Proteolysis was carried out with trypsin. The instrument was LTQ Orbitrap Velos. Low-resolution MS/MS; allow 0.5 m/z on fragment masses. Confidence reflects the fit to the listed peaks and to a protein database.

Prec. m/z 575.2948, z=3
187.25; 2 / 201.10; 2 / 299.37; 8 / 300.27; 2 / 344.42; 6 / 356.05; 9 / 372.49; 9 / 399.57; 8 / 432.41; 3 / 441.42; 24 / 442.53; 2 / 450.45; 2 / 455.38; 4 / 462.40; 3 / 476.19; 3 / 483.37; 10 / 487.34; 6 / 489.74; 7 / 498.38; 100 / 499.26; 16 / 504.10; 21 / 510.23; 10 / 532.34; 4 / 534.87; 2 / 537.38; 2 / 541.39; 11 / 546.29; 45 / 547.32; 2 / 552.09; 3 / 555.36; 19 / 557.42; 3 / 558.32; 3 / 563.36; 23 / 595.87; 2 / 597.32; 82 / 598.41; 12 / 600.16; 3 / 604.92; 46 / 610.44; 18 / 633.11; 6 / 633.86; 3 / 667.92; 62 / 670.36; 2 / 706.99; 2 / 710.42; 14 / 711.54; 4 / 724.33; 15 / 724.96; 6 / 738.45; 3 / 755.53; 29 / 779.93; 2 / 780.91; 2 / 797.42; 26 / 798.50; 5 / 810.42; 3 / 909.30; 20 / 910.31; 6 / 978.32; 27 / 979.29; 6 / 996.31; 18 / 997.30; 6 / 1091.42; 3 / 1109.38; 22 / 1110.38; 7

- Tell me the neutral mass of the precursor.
  The value is 1722.863 Da, the product of (m/z − 1.00728) and 3.

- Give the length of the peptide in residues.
  A total of 15 residues.

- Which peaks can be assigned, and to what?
  441.42: y3, 498.38: y4, 597.32: y5, 299.37: y5++, 710.42: y6, 356.05: y6++, 797.42: y7, 399.57: y7++, 610.44: y11++, 667.92: y12++, 724.33: y13++, 483.37: y13+++, 810.42: b7-H2O, 455.38: b8-H2O++, 555.36: b10-H2O++, 604.92: b11-H2O++, 706.99: b13-H2O++, 442.53: y3 iso1, 499.26: y4 iso1, 598.41: y5 iso1, 711.54: y6 iso1, 798.50: y7 iso1

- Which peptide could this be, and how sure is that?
  EFIDAHDVSIVGFFK, probability 99%

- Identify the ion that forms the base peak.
  The identity of the m/z 498.38 peak is y4: the last 4 residues (GFFK), charge 1+.

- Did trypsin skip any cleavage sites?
  None present.

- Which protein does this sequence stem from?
  Protein disulfide-isomerase (BEMITA_LOCUS9406, A0A9P0AFJ2), residues 147 to 161.